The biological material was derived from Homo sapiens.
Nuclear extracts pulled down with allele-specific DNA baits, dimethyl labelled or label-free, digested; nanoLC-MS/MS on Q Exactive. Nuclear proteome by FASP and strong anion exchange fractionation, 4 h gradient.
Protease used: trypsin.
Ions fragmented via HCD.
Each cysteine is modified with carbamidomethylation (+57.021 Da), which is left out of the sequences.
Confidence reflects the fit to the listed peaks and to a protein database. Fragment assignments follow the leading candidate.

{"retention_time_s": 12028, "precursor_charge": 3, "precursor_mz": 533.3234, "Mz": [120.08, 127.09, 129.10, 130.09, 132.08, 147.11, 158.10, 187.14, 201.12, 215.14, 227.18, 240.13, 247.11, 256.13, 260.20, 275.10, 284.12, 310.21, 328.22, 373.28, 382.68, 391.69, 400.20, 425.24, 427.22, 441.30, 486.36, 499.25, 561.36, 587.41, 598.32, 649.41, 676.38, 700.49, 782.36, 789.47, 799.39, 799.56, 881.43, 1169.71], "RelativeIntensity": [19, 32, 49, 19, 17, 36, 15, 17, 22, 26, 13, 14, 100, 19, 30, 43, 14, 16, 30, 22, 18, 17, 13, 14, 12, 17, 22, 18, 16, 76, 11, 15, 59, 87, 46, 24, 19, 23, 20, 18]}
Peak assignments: [(129.10, "y1-H2O+"), (130.09, "y1-NH3+"), (147.11, "y1+"), (187.14, "y3++"), (215.14, "int. LT"), (227.18, "int. LL"), (260.20, "y2+"), (284.12, "b2-NH3+"), (310.21, "int. LTL-H2O"), (328.22, "int. LTL"), (373.28, "y3+"), (391.69, "b7-NH3++"), (400.20, "b7++"), (441.30, "int. LTLL"), (486.36, "y4+"), (587.41, "y5+"), (649.41, "y12++"), (700.49, "y6+"), (782.36, "b7-NH3+"), (799.39, "b7+"), (799.56, "y7+"), (881.43, "b8-NH3+"), (1169.71, "y11+")]
Peptide: [Carbamyl]-KEKPGSEVLTLLLK 99%
Elemental formula: C72H128N18O22 | Precursor error: +2.1 ppm | Explained intensity: 59% | Neutral mass: 1596.948 Da | Order not fixed by the main ion series: K1-E2, P4-E7